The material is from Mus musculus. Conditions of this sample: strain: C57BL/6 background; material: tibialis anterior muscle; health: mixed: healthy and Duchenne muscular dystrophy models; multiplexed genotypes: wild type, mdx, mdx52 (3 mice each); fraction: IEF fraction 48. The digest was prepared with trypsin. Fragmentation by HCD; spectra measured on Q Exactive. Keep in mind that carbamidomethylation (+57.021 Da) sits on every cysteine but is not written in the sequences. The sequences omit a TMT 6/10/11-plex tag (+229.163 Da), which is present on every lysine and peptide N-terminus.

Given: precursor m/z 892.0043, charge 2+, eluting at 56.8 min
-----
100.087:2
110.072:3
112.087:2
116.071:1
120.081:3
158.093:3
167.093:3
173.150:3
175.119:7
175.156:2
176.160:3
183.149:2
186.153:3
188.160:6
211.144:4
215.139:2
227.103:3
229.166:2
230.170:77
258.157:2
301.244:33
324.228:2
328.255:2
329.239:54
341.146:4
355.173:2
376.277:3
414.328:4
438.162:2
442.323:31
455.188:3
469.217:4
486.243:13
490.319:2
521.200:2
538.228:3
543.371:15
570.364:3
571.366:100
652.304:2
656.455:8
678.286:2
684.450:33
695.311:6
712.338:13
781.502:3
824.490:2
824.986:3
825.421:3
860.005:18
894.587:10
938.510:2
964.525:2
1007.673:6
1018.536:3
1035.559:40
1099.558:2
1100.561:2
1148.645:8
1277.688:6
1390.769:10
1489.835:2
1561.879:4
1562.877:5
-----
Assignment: VLEIPLLPENNM[+15.9949]R - confident
Modifications: oxidation on M12; Molecular formula: C76[13C]4H136N19[15N]O23S; Precursor error: +1.6 ppm; Intensity explained: 86%; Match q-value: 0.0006; Source protein: Nuclear factor of activated T-cells, cytoplasmic 1 (Nfatc1, O88942); Location: 517-529
Marked peaks:
112.087  Imm-R-NH3
158.093  y(1)-NH3
175.119  y(1)
183.149  internal IP-CO
211.144  internal IP
227.103  internal PE
230.170  intact tag
258.157  y(2)-CH4SO
301.244  a(1)
324.228  internal IPL
329.239  b(1)
341.146  internal PEN
414.328  a(2)
442.323  b(2)
455.188  internal PENN
486.243  y(4)-CH4SO
543.371  a(3)
571.366  b(3)
656.455  a(4)
684.450  b(4)
712.338  y(6)-CH4SO
781.502  b(5)
825.421  y(7)-CH4SO
860.005  precursor-CH4SO^2
894.587  b(6)
938.510  y(8)-CH4SO
1007.673  b(7)
1035.559  y(9)-CH4SO
1099.558  y(9)
1100.561  y(9) 13C
1148.645  y(10)-CH4SO
1277.688  y(11)-CH4SO
1390.769  y(12)-CH4SO